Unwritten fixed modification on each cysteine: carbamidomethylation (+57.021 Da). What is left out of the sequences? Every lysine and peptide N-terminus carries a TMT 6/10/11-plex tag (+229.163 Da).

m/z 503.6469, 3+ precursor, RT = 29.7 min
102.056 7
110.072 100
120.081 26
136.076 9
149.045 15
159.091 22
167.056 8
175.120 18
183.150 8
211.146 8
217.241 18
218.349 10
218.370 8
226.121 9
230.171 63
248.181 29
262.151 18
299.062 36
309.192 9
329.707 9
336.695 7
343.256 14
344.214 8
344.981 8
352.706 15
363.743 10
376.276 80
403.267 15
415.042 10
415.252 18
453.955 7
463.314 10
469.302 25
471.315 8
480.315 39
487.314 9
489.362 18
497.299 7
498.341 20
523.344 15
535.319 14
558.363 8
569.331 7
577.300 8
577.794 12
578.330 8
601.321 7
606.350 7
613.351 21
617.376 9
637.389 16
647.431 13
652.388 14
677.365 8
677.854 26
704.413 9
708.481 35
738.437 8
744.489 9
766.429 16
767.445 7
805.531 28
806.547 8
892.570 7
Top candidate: IHHSPPLPILR [firm, 99%]
Mods: only the fixed ones; Formula: C68[13C]4H118N19[15N]O15; Calculated monoisotopic mass: 1507.9190 Da; Mass error: -0.1 ppm; Share of listed intensity explained: 36%; Order not fixed by the main ion series: P6-L7, P8-L10
Annotation: 110.07 immonium H; 230.17 whole tag; 480.32 b(2); 708.48 y(6); 805.53 y(7); 498.34 y(4); 175.12 y(1); 403.27 y(7)^2+; 352.71 b(4)^2+; 343.26 b(1); 704.41 b(4); 617.38 b(3); 309.19 b(3)^2+; 892.57 y(8); 497.30 b(7)-18^2+

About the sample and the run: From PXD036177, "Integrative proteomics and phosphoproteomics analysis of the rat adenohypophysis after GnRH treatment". In terms of species, the sample is from Rattus norvegicus. Recorded for this sample: material: adenohypophysis; multiplexed conditions: negative control and GnRH (gonadorelin) treated. The digest was prepared with trypsin. Instrument used: Q Exactive HF. Fragmentation used: HCD.